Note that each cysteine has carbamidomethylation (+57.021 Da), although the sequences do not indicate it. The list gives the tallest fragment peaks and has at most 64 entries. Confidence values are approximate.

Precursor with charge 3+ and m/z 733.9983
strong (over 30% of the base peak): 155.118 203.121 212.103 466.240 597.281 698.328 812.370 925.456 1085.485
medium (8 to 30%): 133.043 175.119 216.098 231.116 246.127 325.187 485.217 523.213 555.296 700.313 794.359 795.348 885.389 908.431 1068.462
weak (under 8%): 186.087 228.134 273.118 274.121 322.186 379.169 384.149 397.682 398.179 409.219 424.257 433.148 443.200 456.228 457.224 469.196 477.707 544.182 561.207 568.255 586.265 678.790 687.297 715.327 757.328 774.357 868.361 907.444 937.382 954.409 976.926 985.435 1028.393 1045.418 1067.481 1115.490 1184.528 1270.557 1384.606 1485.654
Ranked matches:
1) VMPNLCTNGQCINTMGSFR (0.99)
Modifications: only the fixed ones
Calculated monoisotopic mass: 2198.9693 Da
Matched intensity: 80%
Backbone bonds with an ion: 14 of 18
Species: Homo sapiens
Ion assignments: C(cam) immonium (133.04), y1 (175.12), GQ internal (186.09), a2 (203.12), PN internal (212.10), TN internal (216.10), NL internal (228.13), b2 (231.12), LC-CO internal (246.13), TNG internal (273.12), LC internal (274.12), y2 (322.19), PNL internal (325.19), y7-H2O^2+ (397.68), y7-NH3^2+ (398.18), y3 (409.22), CTNG internal (433.15), MPNL internal (456.23), y4 (466.24), PNLC internal (485.22), b5 (555.30), PNLCT internal (586.27), y5 (597.28), y6 (698.33), b6 (715.33), y7-H2O (794.36), y7-NH3 (795.35), y7 (812.37), y8-H2O (907.44), y8-NH3 (908.43), y8 (925.46), y17-NH3^2+ (976.93), y17^2+ (985.44), y9-H2O (1067.48), y9-NH3 (1068.46), y9 (1085.49), b10 (1115.49), y11 (1270.56), y12 (1384.61), y13 (1485.65)

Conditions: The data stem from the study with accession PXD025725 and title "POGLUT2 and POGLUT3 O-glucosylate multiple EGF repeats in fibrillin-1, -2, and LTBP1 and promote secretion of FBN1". The sample material stems from Homo sapiens. Conditions of this sample: strain: HEK293T; material: recombinant protein purified from conditioned medium; genotype: wild type; protein: FBN2 C-terminal fragment. Digestion of the proteins employed trypsin. The instrument was Q Exactive, and the fragmentation method was HCD.